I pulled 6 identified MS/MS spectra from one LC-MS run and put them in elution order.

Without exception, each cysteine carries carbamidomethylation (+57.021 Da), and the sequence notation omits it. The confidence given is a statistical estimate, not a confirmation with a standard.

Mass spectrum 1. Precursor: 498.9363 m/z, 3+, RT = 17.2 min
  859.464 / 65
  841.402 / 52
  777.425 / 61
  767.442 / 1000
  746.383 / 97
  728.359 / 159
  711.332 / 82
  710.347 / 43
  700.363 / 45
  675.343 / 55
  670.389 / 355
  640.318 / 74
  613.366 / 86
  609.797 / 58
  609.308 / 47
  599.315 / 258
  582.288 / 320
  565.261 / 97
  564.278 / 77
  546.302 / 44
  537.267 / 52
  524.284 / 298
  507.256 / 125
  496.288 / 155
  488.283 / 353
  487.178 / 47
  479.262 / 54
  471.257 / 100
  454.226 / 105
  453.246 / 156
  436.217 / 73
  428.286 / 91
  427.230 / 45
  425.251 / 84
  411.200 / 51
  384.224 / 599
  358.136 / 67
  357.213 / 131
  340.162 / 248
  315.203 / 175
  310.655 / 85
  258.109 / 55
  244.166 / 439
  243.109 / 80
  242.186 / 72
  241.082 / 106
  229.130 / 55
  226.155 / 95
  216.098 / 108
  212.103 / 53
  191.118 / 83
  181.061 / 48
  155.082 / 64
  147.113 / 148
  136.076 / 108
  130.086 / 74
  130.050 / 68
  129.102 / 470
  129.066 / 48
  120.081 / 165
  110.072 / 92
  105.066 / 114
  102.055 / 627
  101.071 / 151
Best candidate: KLDNQEPGGQIAPK
Certainty: 99%
Competing matches: n/a
Explained intensity: 71%
Termini: one end was not made by the enzyme
Matched peaks: y8 at 767.442, Imm-E at 102.055, y8 2+ at 384.224, y1-H2O at 129.102, y2 at 244.166, y7 at 670.389, b5-NH3 at 582.288, internal PGGQIA at 524.284, b5 at 599.315, internal PGGQ at 340.162, y3 at 315.203, b6 at 728.359, b4-H2O at 453.246, Imm-Q at 101.071, y1 at 147.113, b3 at 357.213, b4-NH3 at 454.226, b4 at 471.257, y2-H2O at 226.155, y4 at 428.286, y6 at 613.366, b6-NH3 at 711.332, internal NQ at 243.109, y1-NH3 at 130.086, b2 at 242.186, internal DNQ at 358.136, internal PG at 155.082, y13-NH3 2+ at 675.343, internal QE at 258.109, internal PGG at 212.103, internal DNQE at 487.178, a6 at 700.363, b6-H2O at 710.347

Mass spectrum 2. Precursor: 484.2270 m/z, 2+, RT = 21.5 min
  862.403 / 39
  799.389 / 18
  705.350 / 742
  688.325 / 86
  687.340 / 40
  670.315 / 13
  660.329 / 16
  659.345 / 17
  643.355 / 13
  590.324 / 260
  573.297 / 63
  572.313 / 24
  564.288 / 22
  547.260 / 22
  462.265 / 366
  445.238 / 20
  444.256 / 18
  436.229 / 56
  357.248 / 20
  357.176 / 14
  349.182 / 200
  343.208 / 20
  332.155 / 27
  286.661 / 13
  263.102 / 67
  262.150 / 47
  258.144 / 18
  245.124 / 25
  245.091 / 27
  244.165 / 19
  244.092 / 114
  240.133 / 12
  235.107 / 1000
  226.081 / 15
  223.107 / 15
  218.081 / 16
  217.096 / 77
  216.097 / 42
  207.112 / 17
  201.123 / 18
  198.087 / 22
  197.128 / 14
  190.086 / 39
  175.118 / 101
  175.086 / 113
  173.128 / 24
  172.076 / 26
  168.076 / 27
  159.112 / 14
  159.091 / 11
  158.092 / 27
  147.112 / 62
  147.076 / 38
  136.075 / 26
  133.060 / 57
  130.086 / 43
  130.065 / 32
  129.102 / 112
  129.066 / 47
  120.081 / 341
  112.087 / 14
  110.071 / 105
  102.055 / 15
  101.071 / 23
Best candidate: DFN(+0.98)QLSSR
Certainty: 99%
Competing matches: n/a
Explained intensity: 75%
Matched peaks: a2 at 235.107, y6 at 705.350, y4 at 462.265, Imm-F at 120.081, y5 at 590.324, y3 at 349.182, internal N(+0.98)Q at 244.092, y1 at 175.118, y6-NH3 at 688.325, b2 at 263.102, y5-NH3 at 573.297, y2 at 262.150, internal N(+0.98)Q-CO at 216.097, y6-H2O at 687.340, y3-NH3 at 332.155, y1-NH3 at 158.092, b2-H2O at 245.091, y2-NH3 at 245.124, y5-H2O at 572.313, internal LS-CO at 173.128, Imm-Q at 101.071, y4-NH3 at 445.238, y4-H2O at 444.256, internal LS at 201.123, Imm-R-NH3 at 112.087, internal N(+0.98)QL at 357.176, y5-H2O 2+ at 286.661

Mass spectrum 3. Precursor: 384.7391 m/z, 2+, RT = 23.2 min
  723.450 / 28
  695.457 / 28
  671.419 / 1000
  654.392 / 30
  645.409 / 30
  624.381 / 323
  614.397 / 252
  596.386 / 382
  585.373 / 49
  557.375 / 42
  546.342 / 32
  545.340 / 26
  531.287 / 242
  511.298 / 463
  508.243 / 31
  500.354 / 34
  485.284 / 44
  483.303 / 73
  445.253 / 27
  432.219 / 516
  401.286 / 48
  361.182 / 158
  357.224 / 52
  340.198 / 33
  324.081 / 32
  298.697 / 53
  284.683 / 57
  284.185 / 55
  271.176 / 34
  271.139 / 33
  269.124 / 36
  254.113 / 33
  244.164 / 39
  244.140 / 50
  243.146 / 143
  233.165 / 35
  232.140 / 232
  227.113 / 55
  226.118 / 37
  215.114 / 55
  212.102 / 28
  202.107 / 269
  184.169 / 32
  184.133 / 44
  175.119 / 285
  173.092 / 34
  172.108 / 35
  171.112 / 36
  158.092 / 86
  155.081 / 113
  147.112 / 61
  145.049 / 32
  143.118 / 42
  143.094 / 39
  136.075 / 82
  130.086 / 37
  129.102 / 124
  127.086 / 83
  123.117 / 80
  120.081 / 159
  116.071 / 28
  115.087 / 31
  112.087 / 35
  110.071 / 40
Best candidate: PGGGVLLR
Certainty: 99%
Competing matches: n/a
Explained intensity: 32%
Species: Homo sapiens
Matched peaks: y7 at 671.419, y1 at 175.119, y6 at 614.397, b2 at 155.081, y1-NH3 at 158.092, a2 at 127.086, y3 at 401.286, y5 at 557.375, b4 at 269.124, Imm-R-NH3 at 112.087, y2-NH3 at 271.176, y4 at 500.354, internal GGGV at 271.139, y7-NH3 at 654.392, b3 at 212.102

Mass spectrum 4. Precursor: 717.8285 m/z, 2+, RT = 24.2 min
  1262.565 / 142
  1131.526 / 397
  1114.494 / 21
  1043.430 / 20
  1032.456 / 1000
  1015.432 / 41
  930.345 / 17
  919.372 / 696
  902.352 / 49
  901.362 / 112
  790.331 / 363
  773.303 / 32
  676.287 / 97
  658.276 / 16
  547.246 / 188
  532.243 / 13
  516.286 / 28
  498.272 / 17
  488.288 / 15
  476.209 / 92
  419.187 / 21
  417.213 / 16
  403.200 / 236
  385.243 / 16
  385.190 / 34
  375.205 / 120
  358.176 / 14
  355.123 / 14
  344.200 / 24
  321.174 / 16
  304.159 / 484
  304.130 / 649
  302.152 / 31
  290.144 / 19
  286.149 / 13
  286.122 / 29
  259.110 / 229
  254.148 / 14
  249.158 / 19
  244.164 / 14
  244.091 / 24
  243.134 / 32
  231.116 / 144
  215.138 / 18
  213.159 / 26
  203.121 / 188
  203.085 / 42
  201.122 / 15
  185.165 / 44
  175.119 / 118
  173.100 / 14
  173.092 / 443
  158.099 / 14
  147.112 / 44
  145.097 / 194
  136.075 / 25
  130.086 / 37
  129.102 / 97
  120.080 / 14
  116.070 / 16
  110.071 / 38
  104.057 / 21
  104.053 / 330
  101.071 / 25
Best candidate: TAMVIENEAGDER
Certainty: 99%
Competing matches: n/a
Explained intensity: 89%
Termini: one end was not made by the enzyme
Matched peaks: y9 at 1032.456, y8 at 919.372, b3 at 304.130, y2 at 304.159, b2 at 173.092, y10 at 1131.526, y7 at 790.331, Imm-M at 104.053, b4 at 403.200, a2 at 145.097, y5 at 547.246, internal MV-CO at 203.121, internal MV at 231.116, y11 at 1262.565, a4 at 375.205, y1 at 175.119, y8-H2O at 901.362, y6 at 676.287, y4 at 476.209, y8-NH3 at 902.352, internal VI-CO at 185.165, internal AM at 203.085, y9-NH3 at 1015.432, b4-H2O at 385.190, y7-NH3 at 773.303, internal IE at 243.134, internal AMV at 302.152, b3-H2O at 286.122, b5 at 516.286, internal VI at 213.159, internal MVI at 344.200, internal EN at 244.091, y3 at 419.187, internal IE-CO at 215.138, b5-H2O at 498.272, y6-H2O at 658.276, a5 at 488.288, y2-H2O at 286.149

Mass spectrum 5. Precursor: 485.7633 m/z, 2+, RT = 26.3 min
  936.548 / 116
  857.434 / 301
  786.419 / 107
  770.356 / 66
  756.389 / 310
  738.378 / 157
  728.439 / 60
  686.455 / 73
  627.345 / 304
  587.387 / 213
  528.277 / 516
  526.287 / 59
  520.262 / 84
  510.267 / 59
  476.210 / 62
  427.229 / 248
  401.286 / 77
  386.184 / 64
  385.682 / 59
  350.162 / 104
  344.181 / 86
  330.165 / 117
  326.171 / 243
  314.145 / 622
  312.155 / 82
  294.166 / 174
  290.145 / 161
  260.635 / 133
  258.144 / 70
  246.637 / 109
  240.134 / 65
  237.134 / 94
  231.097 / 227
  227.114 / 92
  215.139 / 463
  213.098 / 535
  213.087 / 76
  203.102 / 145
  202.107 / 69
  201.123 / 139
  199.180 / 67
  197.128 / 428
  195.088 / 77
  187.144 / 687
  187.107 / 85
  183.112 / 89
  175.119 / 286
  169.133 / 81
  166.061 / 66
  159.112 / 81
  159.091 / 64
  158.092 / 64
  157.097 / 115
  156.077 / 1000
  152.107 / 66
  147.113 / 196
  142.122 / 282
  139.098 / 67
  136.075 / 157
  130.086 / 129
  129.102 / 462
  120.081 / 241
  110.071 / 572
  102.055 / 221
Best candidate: ITEVTLTGH
Certainty: 99%
Competing matches: n/a
Explained intensity: 63%
Termini: one end was not made by the enzyme
Matched peaks: y1 at 156.077, a2 at 187.144, y3 at 314.145, Imm-H at 110.071, y2 at 213.098, y5 at 528.277, b2 at 215.139, b2-H2O at 197.128, y7 at 756.389, y6 at 627.345, y8 at 857.434, y4 at 427.229, b3-H2O at 326.171, internal TE at 231.097, Imm-E at 102.055, y7-H2O at 738.378, internal TE-CO at 203.102, internal VT at 201.123, internal TEV at 330.165, internal VT-H2O at 183.112, b3 at 344.181, internal TEV-H2O at 312.155, y2-H2O at 195.088, internal TE-H2O at 213.087, y5-H2O at 510.267, b5-H2O at 526.287

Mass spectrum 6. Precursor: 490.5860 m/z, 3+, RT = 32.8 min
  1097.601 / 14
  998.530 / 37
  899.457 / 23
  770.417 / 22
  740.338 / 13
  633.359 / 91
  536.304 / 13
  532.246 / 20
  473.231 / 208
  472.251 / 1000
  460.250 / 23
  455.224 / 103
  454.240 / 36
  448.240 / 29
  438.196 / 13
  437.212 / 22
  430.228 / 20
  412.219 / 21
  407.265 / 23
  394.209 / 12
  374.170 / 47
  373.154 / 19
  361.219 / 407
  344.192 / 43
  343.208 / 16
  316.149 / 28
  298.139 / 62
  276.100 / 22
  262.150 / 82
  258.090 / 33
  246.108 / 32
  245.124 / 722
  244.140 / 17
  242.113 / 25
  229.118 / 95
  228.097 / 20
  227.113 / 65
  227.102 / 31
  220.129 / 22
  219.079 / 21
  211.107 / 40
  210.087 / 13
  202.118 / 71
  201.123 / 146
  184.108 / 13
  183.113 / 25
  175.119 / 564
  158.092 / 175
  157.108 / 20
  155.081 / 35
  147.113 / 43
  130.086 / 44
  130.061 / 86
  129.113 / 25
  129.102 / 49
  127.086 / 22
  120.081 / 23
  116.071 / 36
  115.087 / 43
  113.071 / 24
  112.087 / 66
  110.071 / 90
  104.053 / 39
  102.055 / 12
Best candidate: PGSMVVEHPEFLK
Certainty: 90%
Competing matches: n/a
Explained intensity: 12%
Matched peaks: y5 at 633.359, Imm-H at 110.071, y1-H2O at 129.102, y1-NH3 at 130.086, y1 at 147.113, Imm-M at 104.053, y8 at 998.530, b2 at 155.081, b3 at 242.113, y3 at 407.265, Imm-F at 120.081, y7 at 899.457, y6 at 770.417, a2 at 127.086, b10 2+ at 532.246, b4 at 373.154, y9 at 1097.601, y4 at 536.304, Imm-E at 102.055

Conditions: enzyme=trypsin. Note that the instrument was Q Exactive HF-X.